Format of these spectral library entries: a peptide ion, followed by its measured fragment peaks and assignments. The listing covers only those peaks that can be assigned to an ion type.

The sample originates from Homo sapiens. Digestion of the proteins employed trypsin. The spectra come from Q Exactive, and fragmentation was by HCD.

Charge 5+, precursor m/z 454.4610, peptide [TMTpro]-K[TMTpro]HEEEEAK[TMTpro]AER
102.055 436 imm E
110.072 999 imm H
112.087 47 imm R-NH3
158.092 81 y1-NH3
175.119 482 y1
201.086 43 int(EA)
231.098 71 int(EE-CO)
241.082 137 int(EE-H2O)
259.092 61 int(EE)
267.109 72 int(HE)
292.196 163 b2 3+
304.161 69 y2
305.214 270 cleaved tag
335.211 228 b3 3+
369.262 987 b1 2+
375.199 180 y3
378.225 137 b4 3+
404.255 77 y4 2+
421.240 90 b5 3+
437.791 652 b2 2+
439.773 196 y5 2+
502.313 87 b3 2+
504.294 177 y6 2+
504.346 43 int(AK[TMTpro])
566.833 65 b4 2+
568.815 183 y7 2+
624.331 52 y8-H2O 2+
631.356 49 b5 2+
633.337 170 y8 2+
688.851 65 y9-H2O 2+
697.857 88 y9 2+
766.386 51 y10 2+
Confidence: almost certain

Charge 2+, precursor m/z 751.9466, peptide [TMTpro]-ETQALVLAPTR
112.087 191 imm R-NH3
158.092 101 y1-NH3
175.119 816 y1
259.140 193 y2-NH3
284.196 172 int(ALV)
301.150 284 int(TQA)
305.214 207 cleaved tag
313.186 192 int(QAL)
356.193 819 y3-NH3
373.219 645 y3
406.262 215 a1
414.235 187 int(TQAL)
427.230 236 y4-NH3
434.257 507 b1
444.257 511 y4
535.305 174 b2
557.341 319 y5
656.409 224 y6
663.363 394 b3
706.407 101 a4
734.400 999 b4
769.493 220 y7
840.530 324 y8
847.484 801 b5
946.552 553 b6
968.588 205 y9
1059.638 200 b7
1069.636 790 y10
Confidence: almost certain